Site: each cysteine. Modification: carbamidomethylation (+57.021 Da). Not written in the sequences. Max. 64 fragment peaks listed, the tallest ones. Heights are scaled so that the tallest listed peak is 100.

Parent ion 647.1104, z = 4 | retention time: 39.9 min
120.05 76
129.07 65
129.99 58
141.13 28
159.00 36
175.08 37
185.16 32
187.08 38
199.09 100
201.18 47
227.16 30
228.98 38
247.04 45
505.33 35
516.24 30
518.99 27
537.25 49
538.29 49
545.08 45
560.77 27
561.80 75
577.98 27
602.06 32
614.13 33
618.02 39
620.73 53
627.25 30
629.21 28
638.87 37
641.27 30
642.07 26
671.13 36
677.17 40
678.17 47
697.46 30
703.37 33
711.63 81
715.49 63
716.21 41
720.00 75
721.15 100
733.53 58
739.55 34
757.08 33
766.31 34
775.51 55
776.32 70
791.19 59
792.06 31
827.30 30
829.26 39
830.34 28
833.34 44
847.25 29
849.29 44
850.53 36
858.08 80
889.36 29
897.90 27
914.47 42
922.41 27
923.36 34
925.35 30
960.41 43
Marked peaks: y4 = 505.33; y6 +TA = 677.17; y7 +V = 776.32; y8 +L = 889.36; y9 +A = 960.41; y13 2+ = 711.63; y16 2+ +MIE = 897.90; b6 = 678.17; b7 +I = 791.19; b8 +M = 922.41; b15 2+ = 849.29; a2 = 159.00; imm F = 120.05; b7 isotope = 792.06
Peptide call: DAQLHIIMIEDAFKALVTAVMKK (confidence 99%)
Modified residues: none
Elemental formula: C117H197N29O32S2
Calculated monoisotopic mass: 2584.4121 Da
Error: +0.2 ppm
Intensity explained: 23%
Backbone bonds with an ion: 9 of 22
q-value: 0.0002
Source protein: Integrator complex subunit 2 (IntS2, Q9VX31)
Protein's organism: Drosophila melanogaster
Order taken from the database: D1-I6, I9-E10, D11-K14, T18-A19, V20-K23

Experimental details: Species listed for the study: Drosophila melanogaster and Homo sapiens. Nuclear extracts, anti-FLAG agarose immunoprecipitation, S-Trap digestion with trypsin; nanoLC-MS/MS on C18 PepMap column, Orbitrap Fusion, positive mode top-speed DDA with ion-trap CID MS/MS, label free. Peptides were generated by digestion with trypsin. Data were collected on Orbitrap Fusion. Fragments were measured at unit resolution, so match them within 0.5 m/z.